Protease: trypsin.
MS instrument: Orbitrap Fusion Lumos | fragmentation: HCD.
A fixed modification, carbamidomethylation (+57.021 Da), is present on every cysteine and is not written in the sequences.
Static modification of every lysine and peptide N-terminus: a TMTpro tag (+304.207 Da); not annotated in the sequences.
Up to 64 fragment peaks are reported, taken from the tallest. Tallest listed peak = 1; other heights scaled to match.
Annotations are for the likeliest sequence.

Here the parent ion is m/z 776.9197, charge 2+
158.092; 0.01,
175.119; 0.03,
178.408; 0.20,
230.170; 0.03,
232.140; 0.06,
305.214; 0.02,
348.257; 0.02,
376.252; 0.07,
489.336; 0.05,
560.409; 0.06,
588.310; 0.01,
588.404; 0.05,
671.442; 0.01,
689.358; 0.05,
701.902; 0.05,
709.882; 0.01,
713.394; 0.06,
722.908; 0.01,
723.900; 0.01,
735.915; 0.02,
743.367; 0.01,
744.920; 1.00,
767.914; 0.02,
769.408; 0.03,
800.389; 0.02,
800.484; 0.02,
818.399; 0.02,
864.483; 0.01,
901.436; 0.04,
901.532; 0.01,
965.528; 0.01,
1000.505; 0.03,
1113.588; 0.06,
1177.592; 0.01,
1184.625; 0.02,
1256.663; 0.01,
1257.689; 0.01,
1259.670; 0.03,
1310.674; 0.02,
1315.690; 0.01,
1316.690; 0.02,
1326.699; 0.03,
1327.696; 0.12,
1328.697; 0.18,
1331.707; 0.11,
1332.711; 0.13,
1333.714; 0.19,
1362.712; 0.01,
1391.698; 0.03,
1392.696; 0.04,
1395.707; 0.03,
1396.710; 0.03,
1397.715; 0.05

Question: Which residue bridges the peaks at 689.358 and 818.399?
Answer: A difference of 129.041 is observed; it matches glutamate (E), residue mass 129.043.

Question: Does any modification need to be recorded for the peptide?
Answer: Yes, it has oxidation on M4.

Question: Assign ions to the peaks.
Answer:
* 744.92 = parent-CH4SO++
* 376.25 = b(1)
* 560.41 = a(3)
* 232.14 = y(2)
* 1113.59 = y(10)-CH4SO
* 489.34 = b(2)
* 689.36 = y(6)
* 588.40 = b(3)
* 901.44 = y(8)-CH4SO
* 1000.51 = y(9)-CH4SO
* 175.12 = y(1)
* 305.21 = tag ion
* 800.39 = y(7)-H2O
* 818.40 = y(7)
* 800.48 = b(5)-CH4SO
* 767.91 = parent-H2O++
* 348.26 = a(1)
* 588.31 = y(5)
* 671.44 = b(4)-CH4SO
* 965.53 = b(6)
* 901.53 = b(6)-CH4SO
* 158.09 = y(1)-NH3
* 864.48 = b(5)
* 1177.59 = y(10)

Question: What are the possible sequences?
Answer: ALVM[Oxidation]ETLNEGR - high

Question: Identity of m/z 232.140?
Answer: The ion at m/z 232.140 is y(2), corresponding to the last 2 residues (GR), charge 1+.

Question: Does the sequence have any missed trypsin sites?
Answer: None present.

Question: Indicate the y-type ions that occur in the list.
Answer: y1, y2, y5, y6, y7 and y10.